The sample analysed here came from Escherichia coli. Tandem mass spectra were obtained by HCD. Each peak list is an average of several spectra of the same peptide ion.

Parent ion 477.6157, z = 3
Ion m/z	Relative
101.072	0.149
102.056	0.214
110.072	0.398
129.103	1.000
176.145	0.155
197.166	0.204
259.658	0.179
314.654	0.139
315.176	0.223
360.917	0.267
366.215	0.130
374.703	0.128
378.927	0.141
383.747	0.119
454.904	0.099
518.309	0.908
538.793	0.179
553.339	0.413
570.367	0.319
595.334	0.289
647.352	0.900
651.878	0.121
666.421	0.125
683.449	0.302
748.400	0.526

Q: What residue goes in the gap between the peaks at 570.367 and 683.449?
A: Here the gap is 113.082, a match for leucine or isoleucine (L/I) with its residue mass of 113.084.

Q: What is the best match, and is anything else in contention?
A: KIITNLTEGASRK - 99%

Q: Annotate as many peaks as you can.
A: 518.31 y5 | 259.66 y5^2 | 647.35 y6 | 748.40 y7 | 374.70 y7^2 | 538.79 y10^2 | 595.33 y11^2 | 651.88 y12^2 | 570.37 b5 | 683.45 b6 | 129.10 y1-H2O | 315.18 y6-H2O^2 | 553.34 b5-NH3 | 666.42 b6-NH3 | 383.75 b7-H2O^2 | 102.06 Imm-E

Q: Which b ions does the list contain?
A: b5 and b6.

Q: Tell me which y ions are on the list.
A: y5, y6, y7, y10, y11 and y12.

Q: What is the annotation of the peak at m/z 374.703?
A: The peak at m/z 374.703 is the ion y7^2, which here means the last 7 residues (TEGASRK), charge 2+.

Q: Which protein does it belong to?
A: Signal recognition particle receptor FtsY (ftsY, P10121), residues 247 to 259.